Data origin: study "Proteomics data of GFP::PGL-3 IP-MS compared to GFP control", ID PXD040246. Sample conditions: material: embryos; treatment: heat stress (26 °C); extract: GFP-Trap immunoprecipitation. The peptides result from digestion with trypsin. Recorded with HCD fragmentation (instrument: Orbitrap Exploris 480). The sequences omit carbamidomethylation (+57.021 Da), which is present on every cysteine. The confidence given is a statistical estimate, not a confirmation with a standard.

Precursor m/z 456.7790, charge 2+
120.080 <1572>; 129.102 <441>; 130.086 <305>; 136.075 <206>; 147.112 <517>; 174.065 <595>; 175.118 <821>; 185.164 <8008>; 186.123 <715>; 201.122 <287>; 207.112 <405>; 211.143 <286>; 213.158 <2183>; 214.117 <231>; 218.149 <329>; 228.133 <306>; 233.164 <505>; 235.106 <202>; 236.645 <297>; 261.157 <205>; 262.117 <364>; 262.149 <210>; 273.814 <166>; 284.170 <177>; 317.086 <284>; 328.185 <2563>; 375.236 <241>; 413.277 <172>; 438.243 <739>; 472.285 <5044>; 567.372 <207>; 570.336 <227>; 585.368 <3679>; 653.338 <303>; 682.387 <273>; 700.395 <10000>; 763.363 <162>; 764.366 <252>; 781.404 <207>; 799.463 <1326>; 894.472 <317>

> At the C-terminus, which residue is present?
Arginine, written R.

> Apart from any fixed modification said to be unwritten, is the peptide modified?
No modifications to list.

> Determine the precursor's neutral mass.
In daltons, 911.543, from (m/z − 1.00728) × 2.

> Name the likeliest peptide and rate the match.
* LVDLPLSR, 99%

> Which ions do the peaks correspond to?
- 700.40: y6
- 185.16: a2
- 472.29: y4
- 585.37: y5
- 328.19: b3
- 213.16: b2
- 799.46: y7
- 175.12: y1
- 228.13: y4-NH3 2+
- 236.65: y4 2+
- 201.12: internal LS
- 211.14: internal LP
- 682.39: y6-H2O
- 375.24: y3
- 262.15: y2

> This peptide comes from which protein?
E3 ubiquitin-protein ligase hecd-1 (hecd-1, V6CLA2), residues 2354 to 2361.